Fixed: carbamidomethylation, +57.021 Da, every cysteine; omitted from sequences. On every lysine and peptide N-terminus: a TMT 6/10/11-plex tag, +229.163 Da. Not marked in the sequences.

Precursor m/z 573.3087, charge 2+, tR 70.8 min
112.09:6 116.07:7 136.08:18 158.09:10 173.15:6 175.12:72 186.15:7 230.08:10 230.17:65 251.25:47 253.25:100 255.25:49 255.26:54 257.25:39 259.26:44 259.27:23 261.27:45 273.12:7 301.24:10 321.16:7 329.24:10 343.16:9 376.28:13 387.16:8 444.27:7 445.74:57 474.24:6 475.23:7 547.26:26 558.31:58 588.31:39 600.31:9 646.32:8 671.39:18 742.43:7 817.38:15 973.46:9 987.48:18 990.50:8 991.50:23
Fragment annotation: 175.12: y(1), 230.17: cleaved tag, 558.31: b(3), 588.31: y(5), 671.39: b(4), 817.38: y(7), 301.24: a(1), 329.24: b(1), 158.09: y(1)-NH3, 343.16: int(NDL), 387.16: y(3)-NH3, 273.12: y(2)-NH3, 742.43: b(5), 475.23: y(4), 112.09: Imm-R-NH3
Possible sequences: {"VNDLANDR": "secure"}
PTMs: only the fixed ones | Chemical formula: C44[13C]4H81N14[15N]O17 | Monoisotopic mass: 1144.6039 Da | Precursor error: -1.0 ppm | Matched intensity: 35% | Cleavages seen: 5 of 7 | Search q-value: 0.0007 | Protein match: Spectrin beta (MGAL_10B018928, A0A8B6F9T9) | Taxon: Mytilus galloprovincialis

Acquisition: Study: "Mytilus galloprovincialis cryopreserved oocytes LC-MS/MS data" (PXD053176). Species of origin: Mytilus galloprovincialis. The sample: material: oocytes; multiplexed conditions: seawater control, DMSO 1.5 M, ethylene glycol 1.5 M, each cryoprotectant with flash freezing or monitored slow freezing; fraction: 1. The protease here was trypsin. Measured on LTQ Orbitrap Elite.